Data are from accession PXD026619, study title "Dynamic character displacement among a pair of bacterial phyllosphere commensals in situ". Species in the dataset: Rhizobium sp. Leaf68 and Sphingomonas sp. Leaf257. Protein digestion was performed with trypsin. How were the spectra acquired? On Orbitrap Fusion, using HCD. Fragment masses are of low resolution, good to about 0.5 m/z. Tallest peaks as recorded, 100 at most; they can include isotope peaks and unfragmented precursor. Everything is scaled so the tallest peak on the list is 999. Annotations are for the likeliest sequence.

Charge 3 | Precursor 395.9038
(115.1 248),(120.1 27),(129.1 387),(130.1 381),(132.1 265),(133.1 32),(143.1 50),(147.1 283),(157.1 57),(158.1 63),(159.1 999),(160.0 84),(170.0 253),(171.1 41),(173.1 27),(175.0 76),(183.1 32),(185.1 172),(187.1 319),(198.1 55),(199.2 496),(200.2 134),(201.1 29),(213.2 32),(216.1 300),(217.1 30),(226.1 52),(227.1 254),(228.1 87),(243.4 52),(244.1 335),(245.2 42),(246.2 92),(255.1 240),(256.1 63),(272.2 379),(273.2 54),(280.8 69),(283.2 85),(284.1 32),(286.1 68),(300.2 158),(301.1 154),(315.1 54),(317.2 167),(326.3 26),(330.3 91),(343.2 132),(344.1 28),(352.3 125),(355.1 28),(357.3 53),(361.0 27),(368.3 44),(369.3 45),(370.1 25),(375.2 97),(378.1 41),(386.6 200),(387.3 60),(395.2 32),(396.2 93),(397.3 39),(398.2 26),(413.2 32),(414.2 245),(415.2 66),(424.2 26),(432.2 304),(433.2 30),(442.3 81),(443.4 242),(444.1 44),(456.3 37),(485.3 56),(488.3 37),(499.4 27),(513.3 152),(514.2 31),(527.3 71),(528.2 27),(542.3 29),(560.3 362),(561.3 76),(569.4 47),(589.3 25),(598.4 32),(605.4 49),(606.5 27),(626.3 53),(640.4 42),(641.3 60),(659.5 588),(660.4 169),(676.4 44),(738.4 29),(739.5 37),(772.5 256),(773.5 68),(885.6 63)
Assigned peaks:
- 147.1: y(1) +K
- 246.2: y(2) +V
- 317.2: y(3) +A
- 432.2: y(4) +D
- 560.3: y(5) +K
- 280.8: y(5)++
- 659.5: y(6) +V
- 330.3: y(6)++
- 772.5: y(7) +I
- 386.6: y(7)++
- 885.6: y(8) +L
- 443.4: y(8)++
- 115.1: b(2) +GG
- 414.2: b(4) +WL
- 527.3: b(5) +I
- 626.3: b(6) +V
- 129.1: y(1)-H2O
- 300.2: y(3)-NH3
- 283.2: b(3)-H2O
- 159.1: immonium W
- 433.2: y(4) iso1
- 528.2: b(5) iso1
- 561.3: y(5) iso1
- 660.4: y(6) iso1
- 773.5: y(7) iso1
Candidate peptides:
- GGWLIVKDAVK - firm, 99%
Mods: none
Elemental formula: C56H92N14O14
Theoretical neutral mass: 1184.6917 Da
Precursor error: -1.8 ppm
Matched intensity: 44%
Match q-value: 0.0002